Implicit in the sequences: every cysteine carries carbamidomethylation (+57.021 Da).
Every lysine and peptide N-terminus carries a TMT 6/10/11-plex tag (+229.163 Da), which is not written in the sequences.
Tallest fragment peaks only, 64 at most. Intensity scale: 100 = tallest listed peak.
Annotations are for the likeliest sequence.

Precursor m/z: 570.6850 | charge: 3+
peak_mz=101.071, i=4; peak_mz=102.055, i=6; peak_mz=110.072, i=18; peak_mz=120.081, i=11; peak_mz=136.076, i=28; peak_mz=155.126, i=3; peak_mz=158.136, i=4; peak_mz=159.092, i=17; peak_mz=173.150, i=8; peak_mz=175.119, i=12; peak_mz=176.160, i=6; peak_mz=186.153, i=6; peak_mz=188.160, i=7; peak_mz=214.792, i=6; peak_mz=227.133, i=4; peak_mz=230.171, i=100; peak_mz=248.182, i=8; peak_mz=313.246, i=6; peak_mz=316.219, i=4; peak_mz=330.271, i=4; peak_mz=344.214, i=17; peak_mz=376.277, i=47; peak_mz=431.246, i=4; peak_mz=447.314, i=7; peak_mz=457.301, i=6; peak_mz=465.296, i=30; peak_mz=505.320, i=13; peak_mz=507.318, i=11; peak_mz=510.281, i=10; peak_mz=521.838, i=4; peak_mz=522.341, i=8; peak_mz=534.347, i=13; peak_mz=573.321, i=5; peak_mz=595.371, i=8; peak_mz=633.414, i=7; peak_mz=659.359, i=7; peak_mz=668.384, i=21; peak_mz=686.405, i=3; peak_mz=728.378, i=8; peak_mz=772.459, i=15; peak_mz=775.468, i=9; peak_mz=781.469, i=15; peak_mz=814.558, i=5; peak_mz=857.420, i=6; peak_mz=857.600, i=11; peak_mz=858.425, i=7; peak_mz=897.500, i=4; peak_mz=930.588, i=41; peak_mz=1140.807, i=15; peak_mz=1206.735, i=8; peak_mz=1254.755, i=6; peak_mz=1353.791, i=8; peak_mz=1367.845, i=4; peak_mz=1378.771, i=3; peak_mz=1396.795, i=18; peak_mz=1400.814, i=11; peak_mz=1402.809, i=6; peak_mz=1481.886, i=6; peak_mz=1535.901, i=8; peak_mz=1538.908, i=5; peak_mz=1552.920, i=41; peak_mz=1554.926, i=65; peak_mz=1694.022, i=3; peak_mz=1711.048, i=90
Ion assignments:
y1 +K 376.277
y2 +E 505.320
y3 +Y 668.384
y4 +I 781.469
b1 +N 344.214
b2 +L 457.301
b3 +K 814.558
b4++ +D 465.296
b5++ +I 521.838
a1 316.219
imm E 102.055
imm Y 136.076
tag ion 230.171
Hits: {"NLKDIYEK": 0.99}
Chemical formula: C70[13C]12H135N14[15N]3O21 | Calculated mass: 1709.0332 Da | Error: -0.0 ppm | Bond coverage: 7 of 7 | From protein: Ankyrin repeat and MYND domain-containing protein 2 (ANKMY2, Q8IV38) | Protein's organism: Homo sapiens

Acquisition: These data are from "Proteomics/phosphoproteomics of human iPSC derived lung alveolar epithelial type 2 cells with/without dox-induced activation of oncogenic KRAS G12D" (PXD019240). The sample under study is from Homo sapiens. The sample: strain: iPSC line with NKX2-1 GFP and SFTPC tdTomato reporters; material: iPSC-derived alveolar epithelial type 2 cells; genotype: doxycycline-inducible KRAS G12D in AAVS1; extract: whole proteome; tmt mix: doxycycline vs vehicle. The digestion used trypsin. These spectra were measured on Q Exactive HF-X. Charge deconvolution was applied to those fragments whose charge was readable.